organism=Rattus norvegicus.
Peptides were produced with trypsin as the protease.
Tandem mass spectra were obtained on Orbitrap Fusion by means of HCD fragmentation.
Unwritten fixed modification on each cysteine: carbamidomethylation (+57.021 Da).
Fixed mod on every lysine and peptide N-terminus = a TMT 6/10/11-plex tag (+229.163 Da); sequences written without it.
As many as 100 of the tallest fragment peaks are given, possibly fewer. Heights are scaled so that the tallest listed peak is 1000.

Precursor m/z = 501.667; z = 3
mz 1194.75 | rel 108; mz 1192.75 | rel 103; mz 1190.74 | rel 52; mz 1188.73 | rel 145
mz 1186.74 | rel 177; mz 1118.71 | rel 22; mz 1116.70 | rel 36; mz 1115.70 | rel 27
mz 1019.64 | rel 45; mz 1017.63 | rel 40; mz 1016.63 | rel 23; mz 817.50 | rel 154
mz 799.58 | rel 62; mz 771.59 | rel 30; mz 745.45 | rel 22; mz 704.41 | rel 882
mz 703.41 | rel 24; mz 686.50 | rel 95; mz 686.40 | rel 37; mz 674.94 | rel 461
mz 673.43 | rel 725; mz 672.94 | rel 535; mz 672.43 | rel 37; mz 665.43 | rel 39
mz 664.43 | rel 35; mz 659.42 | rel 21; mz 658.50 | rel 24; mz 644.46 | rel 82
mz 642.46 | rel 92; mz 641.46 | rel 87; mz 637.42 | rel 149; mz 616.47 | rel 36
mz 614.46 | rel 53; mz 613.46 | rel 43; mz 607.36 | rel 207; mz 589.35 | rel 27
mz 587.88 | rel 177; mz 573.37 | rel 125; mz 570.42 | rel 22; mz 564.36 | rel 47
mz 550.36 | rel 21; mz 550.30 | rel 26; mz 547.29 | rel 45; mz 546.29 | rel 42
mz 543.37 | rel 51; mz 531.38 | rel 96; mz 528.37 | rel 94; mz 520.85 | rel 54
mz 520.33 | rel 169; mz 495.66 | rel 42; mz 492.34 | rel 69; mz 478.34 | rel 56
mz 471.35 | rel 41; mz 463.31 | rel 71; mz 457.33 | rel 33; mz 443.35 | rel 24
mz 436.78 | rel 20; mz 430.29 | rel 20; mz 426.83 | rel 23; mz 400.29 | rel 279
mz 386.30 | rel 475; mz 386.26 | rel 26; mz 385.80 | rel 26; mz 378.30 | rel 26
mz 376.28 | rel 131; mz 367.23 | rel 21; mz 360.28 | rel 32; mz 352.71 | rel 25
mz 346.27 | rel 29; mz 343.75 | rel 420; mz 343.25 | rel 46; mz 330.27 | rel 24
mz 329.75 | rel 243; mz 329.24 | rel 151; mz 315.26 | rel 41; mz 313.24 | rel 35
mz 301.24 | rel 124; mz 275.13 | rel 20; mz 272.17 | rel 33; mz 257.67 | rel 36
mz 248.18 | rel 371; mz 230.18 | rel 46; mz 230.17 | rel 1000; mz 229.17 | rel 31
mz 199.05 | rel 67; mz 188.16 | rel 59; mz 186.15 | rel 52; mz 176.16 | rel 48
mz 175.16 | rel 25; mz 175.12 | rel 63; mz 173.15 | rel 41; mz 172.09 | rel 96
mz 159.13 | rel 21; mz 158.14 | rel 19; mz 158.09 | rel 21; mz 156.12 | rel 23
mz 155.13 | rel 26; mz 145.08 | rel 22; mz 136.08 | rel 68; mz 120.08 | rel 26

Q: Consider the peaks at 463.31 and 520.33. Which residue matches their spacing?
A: Taking the difference yields 57.02, in agreement with glycine (G), residue mass 57.02.

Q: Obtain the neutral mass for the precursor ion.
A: Taking the proton mass 1.00728 off the m/z and then multiplying by 3 gives 1501.979 Da.

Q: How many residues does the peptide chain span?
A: 8 residues long.

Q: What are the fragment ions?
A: y1 at 376.28; y2 at 463.31; y3 at 520.33; y4 at 607.36; y5 at 704.41; y5++ at 352.71; y6 at 817.50; y7++ at 587.88; b1 at 329.24; b2 at 686.50; b2++ at 343.75; b3 at 799.58; b3++ at 400.29; b5++ at 492.34; b6++ at 520.85; b7++ at 564.36; y4-H2O at 589.35; y5-H2O at 686.40; a1 at 301.24; a2 at 658.50; a3 at 771.59; precursor-H2O+++ at 495.66; whole tag at 230.17

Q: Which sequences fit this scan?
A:
  VKLPSGSK - secure

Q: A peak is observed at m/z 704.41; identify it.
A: m/z 704.41: y5, the last 5 residues (PSGSK), charge 1+.

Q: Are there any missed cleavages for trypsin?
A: 1, on the C-terminal side of K2.

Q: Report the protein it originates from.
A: Large ribosomal subunit protein uL2 (Rpl8, P62919), residues 148 to 155 (other genes whose proteins hold it: 3).

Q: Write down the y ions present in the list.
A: y1, y2, y3, y4, y5, y6 and y7.